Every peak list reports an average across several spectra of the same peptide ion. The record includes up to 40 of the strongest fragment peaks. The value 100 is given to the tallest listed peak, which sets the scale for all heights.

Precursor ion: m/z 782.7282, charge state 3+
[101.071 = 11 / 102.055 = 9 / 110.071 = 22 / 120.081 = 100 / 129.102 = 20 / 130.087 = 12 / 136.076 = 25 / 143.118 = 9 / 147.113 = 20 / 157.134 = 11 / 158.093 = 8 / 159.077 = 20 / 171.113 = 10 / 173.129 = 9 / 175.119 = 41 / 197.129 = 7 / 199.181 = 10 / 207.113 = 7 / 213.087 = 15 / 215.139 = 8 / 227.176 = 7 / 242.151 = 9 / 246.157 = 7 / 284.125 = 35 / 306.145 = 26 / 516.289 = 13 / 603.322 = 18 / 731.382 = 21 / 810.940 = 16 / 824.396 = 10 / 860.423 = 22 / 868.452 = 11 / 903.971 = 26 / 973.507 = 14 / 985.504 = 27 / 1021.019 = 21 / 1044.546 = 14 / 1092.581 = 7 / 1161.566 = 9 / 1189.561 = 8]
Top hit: TGFAYADQISLLALEQSAQAAR with a sodium ion in place of a proton (+21.982 Da) (unlocalised)
Chance of being right: 0.99
From protein: Metalloprotease TldD (tldD, P0AGG8); Residues: 76-97; Species: Escherichia coli
Peak annotations:
175.12,y1
246.16,y2
516.29,y5
603.32,y6
731.38,y7
860.42,y8
973.51,y9
1044.55,y10
868.45,y16²⁺
903.97,y17²⁺
985.50,y18²⁺
1021.02,y19²⁺
159.08,b2
306.15,b3
1189.56,b11
158.09,y1-NH3
1161.57,a11
199.18,internal LL-CO
227.18,internal LL
242.15,internal QI
101.07,imm Q
102.06,imm E
120.08,imm F
136.08,imm Y

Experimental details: Derived from Escherichia coli. Method used for fragmentation: HCD.